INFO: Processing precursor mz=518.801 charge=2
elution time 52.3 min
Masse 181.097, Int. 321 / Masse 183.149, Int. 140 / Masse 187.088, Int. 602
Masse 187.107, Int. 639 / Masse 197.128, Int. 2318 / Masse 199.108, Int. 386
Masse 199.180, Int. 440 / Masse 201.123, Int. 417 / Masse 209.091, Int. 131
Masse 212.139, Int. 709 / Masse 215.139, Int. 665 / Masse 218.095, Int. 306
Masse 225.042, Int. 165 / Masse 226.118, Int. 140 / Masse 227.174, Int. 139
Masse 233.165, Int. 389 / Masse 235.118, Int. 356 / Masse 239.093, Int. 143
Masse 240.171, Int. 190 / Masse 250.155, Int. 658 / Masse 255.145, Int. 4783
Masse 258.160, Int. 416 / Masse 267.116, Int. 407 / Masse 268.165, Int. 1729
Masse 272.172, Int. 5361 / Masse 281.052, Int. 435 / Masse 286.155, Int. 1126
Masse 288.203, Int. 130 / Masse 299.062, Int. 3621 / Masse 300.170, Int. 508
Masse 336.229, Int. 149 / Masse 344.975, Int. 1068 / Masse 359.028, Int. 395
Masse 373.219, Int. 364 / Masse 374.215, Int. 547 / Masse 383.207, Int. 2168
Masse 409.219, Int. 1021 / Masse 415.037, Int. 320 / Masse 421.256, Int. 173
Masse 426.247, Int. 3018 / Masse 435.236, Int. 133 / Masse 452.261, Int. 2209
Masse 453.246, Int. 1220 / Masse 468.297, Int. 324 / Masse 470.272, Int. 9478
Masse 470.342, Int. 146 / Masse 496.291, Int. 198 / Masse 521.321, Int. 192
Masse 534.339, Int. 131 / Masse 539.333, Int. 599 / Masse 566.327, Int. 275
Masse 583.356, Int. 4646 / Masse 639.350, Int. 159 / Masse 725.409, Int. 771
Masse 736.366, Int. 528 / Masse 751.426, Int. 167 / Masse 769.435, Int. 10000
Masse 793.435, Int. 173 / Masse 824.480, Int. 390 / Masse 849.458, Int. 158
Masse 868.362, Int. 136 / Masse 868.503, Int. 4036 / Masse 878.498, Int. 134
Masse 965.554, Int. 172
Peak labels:
272.172  y2 +PR
373.219  y3 +T
470.272  y4 +P
583.356  y5 +I
769.435  y6 +W
868.503  y7 +V
965.554  y8 +P
268.165  b3 +APV
255.145  y2-NH3
452.261  y4-H2O
453.246  y4-NH3
566.327  y5-NH3
751.426  y6-H2O
250.155  b3-H2O
240.171  a3
181.097  int PT-H2O
197.128  int PV
199.108  int PT
258.160  int VW-CO
286.155  int VW
300.170  int WI
383.207  int PVW
496.291  int PVWI
Call: APVWIPTPR [confident, 99%]
Modified residues: none
Formula: C50H77N13O11
Theoretical neutral mass: 1035.5866 Da
Matched intensity: 72%
Backbone bonds with an ion: 7 of 8

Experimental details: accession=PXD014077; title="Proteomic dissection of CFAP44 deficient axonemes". Species sampled: Leishmania mexicana MHOM/GT/2001/U1103. Conditions of this sample: strain: MHOM/GT/2001/U1103 Cas9 T7; material: flagellar skeletons (axonemes) of promastigotes; genotype: parental (Cas9 T7); extract: detergent- and salt-insoluble flagellar skeleton fraction. Enzyme: trypsin. Fragmentation was carried out by HCD, with Q Exactive as the instrument.